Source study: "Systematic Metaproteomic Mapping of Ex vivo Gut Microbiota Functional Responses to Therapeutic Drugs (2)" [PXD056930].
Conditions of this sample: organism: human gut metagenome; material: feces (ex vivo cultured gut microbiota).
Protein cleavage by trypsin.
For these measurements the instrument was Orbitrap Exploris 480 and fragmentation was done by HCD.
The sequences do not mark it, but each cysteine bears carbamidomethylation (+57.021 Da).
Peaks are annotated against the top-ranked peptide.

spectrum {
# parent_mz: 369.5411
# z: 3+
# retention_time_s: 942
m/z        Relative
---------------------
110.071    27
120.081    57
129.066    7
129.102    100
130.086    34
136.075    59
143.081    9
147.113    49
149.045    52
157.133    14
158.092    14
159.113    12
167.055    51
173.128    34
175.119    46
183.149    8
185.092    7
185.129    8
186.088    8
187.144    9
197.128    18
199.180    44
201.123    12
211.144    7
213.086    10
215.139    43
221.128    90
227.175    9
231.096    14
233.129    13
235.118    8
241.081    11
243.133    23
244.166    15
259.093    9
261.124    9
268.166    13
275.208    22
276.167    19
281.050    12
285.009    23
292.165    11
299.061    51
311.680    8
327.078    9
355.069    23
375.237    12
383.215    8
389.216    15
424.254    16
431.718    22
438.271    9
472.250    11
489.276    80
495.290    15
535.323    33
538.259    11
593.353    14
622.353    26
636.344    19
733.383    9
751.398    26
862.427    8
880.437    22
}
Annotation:
129.102: y1-H2O+
130.086: y1-NH3+
136.075: immonium Y
147.113: y1+
199.180: a2+
227.175: b2+
268.166: y4++
275.208: y2+
311.680: y5++
389.216: int(PYK)
431.718: y7-H2O++
438.271: y3+
535.323: y4+
622.353: y5+
733.383: y6-H2O+
751.398: y6+
862.427: y7-H2O+
880.437: y7+
Top hit: LLEESPYKK [0.99]
Elemental formula: C51H83N11O16
Intensity explained: 34%
Backbone bonds with an ion: 7 of 8